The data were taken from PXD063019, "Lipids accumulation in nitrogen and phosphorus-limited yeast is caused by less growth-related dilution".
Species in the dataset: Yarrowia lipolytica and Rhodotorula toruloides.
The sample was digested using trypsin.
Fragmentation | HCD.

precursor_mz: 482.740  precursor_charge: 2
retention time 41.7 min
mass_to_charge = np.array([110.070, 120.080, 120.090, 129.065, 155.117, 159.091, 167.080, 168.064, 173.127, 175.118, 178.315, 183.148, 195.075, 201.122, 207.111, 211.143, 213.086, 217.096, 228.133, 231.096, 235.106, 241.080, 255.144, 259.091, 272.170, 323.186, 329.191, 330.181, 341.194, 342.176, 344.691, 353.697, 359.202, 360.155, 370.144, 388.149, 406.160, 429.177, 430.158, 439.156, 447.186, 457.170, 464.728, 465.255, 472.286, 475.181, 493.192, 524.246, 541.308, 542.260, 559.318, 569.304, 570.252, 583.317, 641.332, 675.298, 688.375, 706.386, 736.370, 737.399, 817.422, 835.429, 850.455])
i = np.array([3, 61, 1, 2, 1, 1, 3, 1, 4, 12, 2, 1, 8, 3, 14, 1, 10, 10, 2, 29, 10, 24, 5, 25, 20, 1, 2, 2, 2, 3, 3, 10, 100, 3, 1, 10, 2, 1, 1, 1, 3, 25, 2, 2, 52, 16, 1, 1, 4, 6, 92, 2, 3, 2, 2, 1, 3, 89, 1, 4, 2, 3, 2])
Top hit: EEFSISPR (firm, 99%)
Modifications: none
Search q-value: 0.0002
Observed mass: 963.465 Da
Order not shown by the fragments: none
Assigned peaks: 120.080 imm. F | 173.127 internal-SI-CO | 175.118 y1 | 201.122 internal-SI | 207.111 internal-FS-CO | 217.096 internal-FS-H2O | 228.133 y4-NH3++ | 231.096 a2 | 235.106 internal-FS | 241.080 b2-H2O | 255.144 y2-NH3 | 259.091 b2 | 272.170 y2 | 341.194 y3-H2O | 342.176 y3-NH3 | 344.691 y6-H2O++ | 353.697 y6++ | 359.202 y3 | 388.149 b3-H2O | 406.160 b3 | 472.286 y4 | 475.181 b4-H2O | 493.192 b4 | 541.308 y5-H2O | 559.318 y5 | 675.298 b6-H2O | 688.375 y6-H2O | 706.386 y6 | 817.422 y7-H2O | 835.429 y7